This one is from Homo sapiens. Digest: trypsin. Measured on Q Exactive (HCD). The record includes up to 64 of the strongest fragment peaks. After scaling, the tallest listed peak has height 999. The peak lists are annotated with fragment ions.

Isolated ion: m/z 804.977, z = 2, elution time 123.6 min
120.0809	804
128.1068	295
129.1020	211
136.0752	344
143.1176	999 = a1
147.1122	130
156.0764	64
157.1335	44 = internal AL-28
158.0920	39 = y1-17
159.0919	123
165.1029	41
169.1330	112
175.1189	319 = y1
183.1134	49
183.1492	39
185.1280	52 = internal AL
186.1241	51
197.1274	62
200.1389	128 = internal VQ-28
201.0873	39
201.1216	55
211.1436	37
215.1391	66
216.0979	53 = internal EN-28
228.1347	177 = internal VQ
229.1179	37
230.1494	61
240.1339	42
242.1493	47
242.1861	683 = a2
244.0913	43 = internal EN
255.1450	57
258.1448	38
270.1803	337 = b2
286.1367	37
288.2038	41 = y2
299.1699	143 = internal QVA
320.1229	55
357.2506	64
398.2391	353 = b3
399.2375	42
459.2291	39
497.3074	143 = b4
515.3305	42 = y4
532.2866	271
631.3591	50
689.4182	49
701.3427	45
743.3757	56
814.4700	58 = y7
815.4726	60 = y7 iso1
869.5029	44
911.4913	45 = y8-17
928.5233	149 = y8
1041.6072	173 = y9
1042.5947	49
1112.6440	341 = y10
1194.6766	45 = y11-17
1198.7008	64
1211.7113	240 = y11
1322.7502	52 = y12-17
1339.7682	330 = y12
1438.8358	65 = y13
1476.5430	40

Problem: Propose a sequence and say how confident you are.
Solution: (cam)-IVQVALNGLENILR
Estimated probability: 85%
Alternative assignments: something unlisted [15%]

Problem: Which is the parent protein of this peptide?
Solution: Importin subunit alpha-5 (KPNA1, P52294), residues 439 to 452; number of other genes with the same peptide: 2.

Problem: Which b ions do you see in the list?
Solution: b2, b3 and b4.

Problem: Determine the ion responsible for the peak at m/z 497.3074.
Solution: m/z 497.3074 = b4; the first 4 residues (IVQV), charge 1+.